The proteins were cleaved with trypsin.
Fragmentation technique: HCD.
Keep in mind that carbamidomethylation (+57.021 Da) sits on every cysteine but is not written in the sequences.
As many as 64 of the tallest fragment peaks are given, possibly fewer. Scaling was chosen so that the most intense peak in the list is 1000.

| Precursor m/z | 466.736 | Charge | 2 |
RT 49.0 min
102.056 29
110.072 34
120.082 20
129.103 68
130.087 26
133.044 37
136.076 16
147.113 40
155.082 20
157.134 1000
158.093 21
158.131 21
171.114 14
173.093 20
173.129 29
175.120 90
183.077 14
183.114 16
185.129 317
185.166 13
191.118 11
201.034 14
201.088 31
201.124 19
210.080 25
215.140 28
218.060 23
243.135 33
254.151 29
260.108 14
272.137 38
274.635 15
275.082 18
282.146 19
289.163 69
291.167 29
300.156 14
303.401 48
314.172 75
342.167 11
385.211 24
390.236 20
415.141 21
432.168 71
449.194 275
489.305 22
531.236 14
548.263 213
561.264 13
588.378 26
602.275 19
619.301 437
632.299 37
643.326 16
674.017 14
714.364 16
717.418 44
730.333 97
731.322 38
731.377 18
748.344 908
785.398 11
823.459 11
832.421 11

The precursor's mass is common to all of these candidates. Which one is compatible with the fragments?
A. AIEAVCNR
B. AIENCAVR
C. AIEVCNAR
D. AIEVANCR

Answer: A
The matched b and y ions number 10 for A, 5 for B, 5 for C and 6 for D.

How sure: 0.99
Assignments: {"y1": 175.12, "y2": 289.16, "y3": 449.19, "y4": 548.26, "y4 2+": 274.64, "y5": 619.30, "y6": 748.34, "b2": 185.13, "b3": 314.17, "b4": 385.21, "y1-NH3": 158.09, "y2-NH3": 272.14, "y3-NH3": 432.17, "y4-NH3": 531.24, "y5-NH3": 602.28, "y6-H2O": 730.33, "y6-NH3": 731.32, "a2": 157.13, "internal AV": 171.11, "internal EA-CO": 173.09, "internal EA-H2O": 183.08, "internal EA": 201.09, "internal IE-CO": 215.14, "internal IE": 243.14, "internal VC": 260.11, "internal CN": 275.08, "internal EAV-H2O": 282.15, "internal EAV": 300.16, "immonium E": 102.06, "immonium C(cam)": 133.04}